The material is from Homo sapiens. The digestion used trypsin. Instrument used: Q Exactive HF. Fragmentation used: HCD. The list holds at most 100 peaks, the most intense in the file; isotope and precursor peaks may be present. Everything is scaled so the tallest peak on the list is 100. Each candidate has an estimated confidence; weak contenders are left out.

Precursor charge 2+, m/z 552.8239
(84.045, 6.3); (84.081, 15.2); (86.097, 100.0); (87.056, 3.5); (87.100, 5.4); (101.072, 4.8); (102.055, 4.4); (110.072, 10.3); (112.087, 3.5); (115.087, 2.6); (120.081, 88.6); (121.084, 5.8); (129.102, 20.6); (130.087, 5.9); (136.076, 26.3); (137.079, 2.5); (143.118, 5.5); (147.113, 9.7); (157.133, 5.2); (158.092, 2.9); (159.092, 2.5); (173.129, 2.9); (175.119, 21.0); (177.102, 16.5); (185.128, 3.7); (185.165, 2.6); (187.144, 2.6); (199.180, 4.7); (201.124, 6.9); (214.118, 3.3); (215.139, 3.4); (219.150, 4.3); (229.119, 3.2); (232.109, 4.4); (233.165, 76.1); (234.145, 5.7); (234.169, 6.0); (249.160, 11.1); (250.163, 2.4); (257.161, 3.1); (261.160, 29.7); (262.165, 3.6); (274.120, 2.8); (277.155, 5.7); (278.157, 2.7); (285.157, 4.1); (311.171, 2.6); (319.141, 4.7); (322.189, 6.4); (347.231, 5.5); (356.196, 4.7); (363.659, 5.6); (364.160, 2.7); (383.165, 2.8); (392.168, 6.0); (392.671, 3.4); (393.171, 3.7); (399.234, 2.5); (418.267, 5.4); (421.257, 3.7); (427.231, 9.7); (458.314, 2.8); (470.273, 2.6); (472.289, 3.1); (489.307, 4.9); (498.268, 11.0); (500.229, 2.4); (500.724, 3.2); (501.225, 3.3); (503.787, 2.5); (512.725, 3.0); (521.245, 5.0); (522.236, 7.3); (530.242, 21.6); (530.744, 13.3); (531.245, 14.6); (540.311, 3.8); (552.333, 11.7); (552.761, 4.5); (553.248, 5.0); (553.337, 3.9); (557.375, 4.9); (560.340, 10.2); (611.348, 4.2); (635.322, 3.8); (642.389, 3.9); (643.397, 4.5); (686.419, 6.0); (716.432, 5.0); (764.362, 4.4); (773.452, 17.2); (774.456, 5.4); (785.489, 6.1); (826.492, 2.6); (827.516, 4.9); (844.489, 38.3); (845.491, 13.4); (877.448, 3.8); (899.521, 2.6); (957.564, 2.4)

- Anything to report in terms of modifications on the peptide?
  No, nothing to report.

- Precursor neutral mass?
  Applying (m/z − 1.00728) × 2 yields 1103.633 Da.

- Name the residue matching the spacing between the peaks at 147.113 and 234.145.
  With a residue mass of 87.032, serine (S) matches the gap of 87.032.

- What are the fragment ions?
  147.113 y_1 +K; 234.145 y_2 +S; 347.231 y_3 +I; 418.267 y_4 +A; 489.307 y_5 +A; 560.340 y_6 +A; 716.432 y_8 +GV; 773.452 y_9 +G; 844.489 y_10 +A; 957.564 y_11 +L; 261.160 b_2 +FL; 129.102 y_1-H2O; 130.087 y_1-NH3; 642.389 y_7-NH3; 233.165 a_2; 157.133 int LA-CO; 173.129 int IS-CO; 185.128 int LA; 201.124 int IS; 214.118 int GGV; 285.157 int AGGV; 84.081 Imm-K-NH3; 86.097 Imm-L/I; 120.081 Imm-F; 87.100 Imm-L/I isotope; 121.084 Imm-F isotope; 234.169 a_2 isotope; 262.165 b_2 isotope; 774.456 y_9 isotope; 845.491 y_10 isotope

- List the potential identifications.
  FLAGGVAAAISK 99%

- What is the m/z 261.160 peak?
  m/z 261.160 is due to b_2, that is, the first 2 residues (FL), charge 1+.

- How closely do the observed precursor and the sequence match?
  Calculated m/z: 552.8242; error: -0.6 ppm.

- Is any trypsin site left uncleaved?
  Zero.

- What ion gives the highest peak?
  m/z 86.097 corresponds to Imm-L/I, i.e. the immonium ion of leucine or isoleucine.